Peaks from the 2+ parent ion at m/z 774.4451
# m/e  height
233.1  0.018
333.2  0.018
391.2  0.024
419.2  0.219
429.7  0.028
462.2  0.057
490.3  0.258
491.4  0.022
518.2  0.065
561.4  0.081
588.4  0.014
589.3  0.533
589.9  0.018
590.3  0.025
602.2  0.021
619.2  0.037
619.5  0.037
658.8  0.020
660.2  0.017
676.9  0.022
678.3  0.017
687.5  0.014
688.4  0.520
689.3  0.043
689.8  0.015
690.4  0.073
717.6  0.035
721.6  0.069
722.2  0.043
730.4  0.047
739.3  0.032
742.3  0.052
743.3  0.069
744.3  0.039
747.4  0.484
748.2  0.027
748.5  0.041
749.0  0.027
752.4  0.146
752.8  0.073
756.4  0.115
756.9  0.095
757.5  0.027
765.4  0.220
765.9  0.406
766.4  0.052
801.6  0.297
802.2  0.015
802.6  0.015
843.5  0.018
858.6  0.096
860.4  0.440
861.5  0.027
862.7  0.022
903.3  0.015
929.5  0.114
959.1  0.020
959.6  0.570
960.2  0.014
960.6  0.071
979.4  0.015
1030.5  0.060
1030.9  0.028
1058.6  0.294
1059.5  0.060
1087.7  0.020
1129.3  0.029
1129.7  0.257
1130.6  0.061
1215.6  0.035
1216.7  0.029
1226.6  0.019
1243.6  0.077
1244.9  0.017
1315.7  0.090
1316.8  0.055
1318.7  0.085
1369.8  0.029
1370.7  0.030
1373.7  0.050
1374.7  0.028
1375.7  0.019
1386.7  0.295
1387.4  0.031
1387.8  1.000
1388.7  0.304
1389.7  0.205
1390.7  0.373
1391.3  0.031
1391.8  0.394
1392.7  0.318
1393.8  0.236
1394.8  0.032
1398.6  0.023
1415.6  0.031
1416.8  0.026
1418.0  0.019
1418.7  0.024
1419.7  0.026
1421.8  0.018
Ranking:
#1 [+304.2071]-NAVVIGATGQTGR (very high)
Modifications: a TMTpro tag on the N-terminus
Chemical formula: C59[13C]7H115N19[15N]2O21
Matched intensity: 50%
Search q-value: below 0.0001
Source protein: Putative reductase (KY5_0353, A0A291Q0V5)
Residues: 3-15
Taxon: Streptomyces formicae
Observed mass: 1546.876 Da
Fragment ions: {"y3": 333.2, "a1": 391.2, "b1": 419.2, "a2": 462.2, "b2": 490.3, "b2 13C": 491.4, "y5": 518.2, "a3": 561.4, "b3": 589.3, "y6-NH3": 602.2, "b4": 688.4, "b4 13C": 689.3, "y7": 690.4, "y8-NH3": 730.4, "y8": 747.4, "precursor-H2O++": 765.9, "b5": 801.6, "b6": 858.6, "y9": 860.4, "y9 13C": 861.5, "b7": 929.5, "y10": 959.6, "b8": 1030.5, "y11": 1058.6, "y11 13C": 1059.5, "b9": 1087.7, "y12": 1129.7, "y12 13C": 1130.6, "b10": 1215.6, "b10 13C": 1216.7, "b11": 1316.8, "b12": 1373.7, "b12 13C": 1374.7}

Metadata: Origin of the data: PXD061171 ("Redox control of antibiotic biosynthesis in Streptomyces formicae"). The sample was taken from Streptomyces formicae. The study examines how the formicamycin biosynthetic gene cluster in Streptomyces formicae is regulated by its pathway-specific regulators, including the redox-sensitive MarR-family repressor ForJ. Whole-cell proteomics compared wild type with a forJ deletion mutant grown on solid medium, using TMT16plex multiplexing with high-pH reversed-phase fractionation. Sample details: material: whole-cell biomass; medium: SFM agar; time: 5 days growth. Cleaved with trypsin. Instrument: Orbitrap Eclipse, CID. Fragment m/z values are accurate only to about 0.5.